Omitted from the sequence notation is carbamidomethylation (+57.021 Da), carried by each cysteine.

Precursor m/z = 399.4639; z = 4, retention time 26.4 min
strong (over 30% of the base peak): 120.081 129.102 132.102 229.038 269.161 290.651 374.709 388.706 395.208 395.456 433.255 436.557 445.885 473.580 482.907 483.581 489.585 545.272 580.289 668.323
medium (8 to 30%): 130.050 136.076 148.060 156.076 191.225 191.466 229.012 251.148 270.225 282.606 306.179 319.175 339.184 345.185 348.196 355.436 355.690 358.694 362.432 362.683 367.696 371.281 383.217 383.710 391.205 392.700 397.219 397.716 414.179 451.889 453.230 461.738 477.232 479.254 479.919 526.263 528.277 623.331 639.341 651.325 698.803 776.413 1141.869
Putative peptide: KERELHEKFEHL
Assignment confidence: very high
Mods: none | Molecular formula: C71H111N21O21 | Explained intensity: 32% | Bond coverage: 6 of 11 | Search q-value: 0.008 | From protein: Septin-8 (SEPTIN8, Q92599) | Protein positions: 362-373 | Species: Homo sapiens | Order not shown by the fragments: E2-H6, F9-E10
Peak labels: 120.081: immonium F | 132.102: y1 | 251.148: y2-H2O | 269.161: y2 | 388.706: b6-NH3^2+ | 392.700: y6-H2O^2+ | 395.208: p-NH3^4+ | 395.456: p-NH3^4+ iso1 | 397.219: b6^2+ | 414.179: int(FEH) | 453.230: b7-NH3^2+ | 461.738: b7^2+ | 489.585: y11^3+ | 526.263: b4-NH3 | 528.277: int(EREL) | 545.272: y4 | 639.341: b5-NH3

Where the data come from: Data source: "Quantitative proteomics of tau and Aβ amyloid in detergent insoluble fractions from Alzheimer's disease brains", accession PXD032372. The sample was obtained from Homo sapiens. Sample conditions: material: frontal cortex; clinical group: Alzheimer's disease. Peptides were produced with Lys-N as the protease. The peptide ions were fragmented by HCD; the mass spectrometer was Orbitrap Eclipse.